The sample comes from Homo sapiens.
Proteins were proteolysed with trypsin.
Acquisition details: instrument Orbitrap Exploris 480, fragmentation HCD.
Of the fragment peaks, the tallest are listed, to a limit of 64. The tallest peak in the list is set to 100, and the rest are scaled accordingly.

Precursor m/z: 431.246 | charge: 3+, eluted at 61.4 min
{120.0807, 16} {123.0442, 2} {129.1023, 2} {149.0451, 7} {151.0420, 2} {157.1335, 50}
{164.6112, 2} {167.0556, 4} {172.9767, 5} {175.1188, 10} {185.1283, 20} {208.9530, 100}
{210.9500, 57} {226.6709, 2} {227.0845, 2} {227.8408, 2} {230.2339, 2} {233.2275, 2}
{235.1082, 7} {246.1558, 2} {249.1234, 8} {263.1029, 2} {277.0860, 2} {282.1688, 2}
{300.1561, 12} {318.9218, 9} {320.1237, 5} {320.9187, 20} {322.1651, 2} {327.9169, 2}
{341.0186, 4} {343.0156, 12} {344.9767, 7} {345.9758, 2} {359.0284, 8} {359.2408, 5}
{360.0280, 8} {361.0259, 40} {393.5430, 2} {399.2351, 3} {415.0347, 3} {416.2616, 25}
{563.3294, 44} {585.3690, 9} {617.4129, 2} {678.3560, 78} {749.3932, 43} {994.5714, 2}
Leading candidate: IVKIC(cam)DFGLAR - low, 50% or LVKIC(cam)DFGLAR - low, 50%
Mass alone cannot separate the I and L versions.
Fragment annotation (best match):
* 678.36 = y6
* 563.33 = y5
* 416.26 = y4
* 120.08 = Imm-F
* 175.12 = y1
* 320.12 = internal DFG
* 359.24 = y3
* 399.24 = y4-NH3
* 282.17 = y5++
* 246.16 = y2